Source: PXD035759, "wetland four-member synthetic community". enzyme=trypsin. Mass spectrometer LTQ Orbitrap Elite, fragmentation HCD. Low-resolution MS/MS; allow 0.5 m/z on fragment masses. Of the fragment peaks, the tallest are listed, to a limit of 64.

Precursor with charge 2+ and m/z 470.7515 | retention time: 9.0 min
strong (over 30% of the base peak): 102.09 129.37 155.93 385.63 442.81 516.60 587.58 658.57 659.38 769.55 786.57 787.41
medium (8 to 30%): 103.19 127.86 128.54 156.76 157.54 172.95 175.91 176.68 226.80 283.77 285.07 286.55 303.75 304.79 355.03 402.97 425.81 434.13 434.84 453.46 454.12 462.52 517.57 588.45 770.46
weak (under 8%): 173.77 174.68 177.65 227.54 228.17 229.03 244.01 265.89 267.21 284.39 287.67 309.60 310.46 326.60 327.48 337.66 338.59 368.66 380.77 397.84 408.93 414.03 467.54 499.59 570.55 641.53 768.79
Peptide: GPQAANVQR
Confidence: 0.95
Precursor mass error: -0.2 ppm
Cleavages seen: 4 of 8
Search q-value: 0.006
Protein's organism: Ruminiclostridium cellulolyticum
Labelled peaks: 516.60 -> y4, 587.58 -> y5, 658.57 -> y6, 786.57 -> y7, 499.59 -> y4-NH3, 570.55 -> y5-NH3, 641.53 -> y6-NH3, 517.57 -> y4 13C, 588.45 -> y5 13C, 659.38 -> y6 13C, 787.41 -> y7 13C